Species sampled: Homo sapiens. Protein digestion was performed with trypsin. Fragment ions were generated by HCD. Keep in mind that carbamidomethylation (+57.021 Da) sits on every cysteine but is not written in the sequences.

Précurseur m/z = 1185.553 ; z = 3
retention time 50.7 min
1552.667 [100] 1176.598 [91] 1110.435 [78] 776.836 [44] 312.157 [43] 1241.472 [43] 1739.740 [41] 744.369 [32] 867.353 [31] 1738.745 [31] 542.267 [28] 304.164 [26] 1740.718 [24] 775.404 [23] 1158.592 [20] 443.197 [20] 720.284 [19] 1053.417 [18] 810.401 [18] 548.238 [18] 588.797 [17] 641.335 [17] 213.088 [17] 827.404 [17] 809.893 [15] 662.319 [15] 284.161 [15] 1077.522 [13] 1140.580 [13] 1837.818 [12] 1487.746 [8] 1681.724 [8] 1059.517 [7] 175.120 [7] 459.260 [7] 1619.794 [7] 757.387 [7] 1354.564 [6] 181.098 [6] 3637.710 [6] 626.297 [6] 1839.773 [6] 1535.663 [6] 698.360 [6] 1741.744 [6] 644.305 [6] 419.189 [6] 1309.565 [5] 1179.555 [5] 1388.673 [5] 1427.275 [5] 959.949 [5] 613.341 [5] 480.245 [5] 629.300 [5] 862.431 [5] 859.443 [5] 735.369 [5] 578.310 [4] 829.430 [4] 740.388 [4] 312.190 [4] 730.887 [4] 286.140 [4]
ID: SPASTFALSSQVPDVMVVGEPTLMGGEFGDEDER - 99%
Modified residues: none
Backbone bonds with an ion: 21 of 33
From protein: LIM domain-binding protein 1 (LDB1, Q86U70)
Position in protein: 323-356
Precursor neutral mass: 3553.637 Da
Residues the ladder does not order: S1-A7, S10-Q11, P13-D14, M16-V17, P21-T22, G26-E27, G29-D30
Annotation: y14 1552.667 | b12 1176.598 | y10 1110.435 | y14^2+ 776.836 | internal-VPD 312.157 | y11 1241.472 | y16 iso1 1739.740 | y7 867.353 | y16 1738.745 | internal-PDVMV 542.267 | y2 304.164 | b8 775.404 | b12-H2O 1158.592 | internal-PDVM 443.197 | y6 720.284 | y9 1053.417 | y4 548.238 | internal-PDVMVV 641.335 | internal-PD 213.088 | b7 662.319 | b11 1077.522 | y17 1837.818 | b15 1487.746 | y15 1681.724 | b11-H2O 1059.517 | y1 175.120 | b8-H2O 757.387 | y12 1354.564 | b7-H2O 644.305 | y3 419.189 | precursor-H2O^3+ 1179.555 | b14 1388.673 | b9 862.431 | internal-VGE 286.140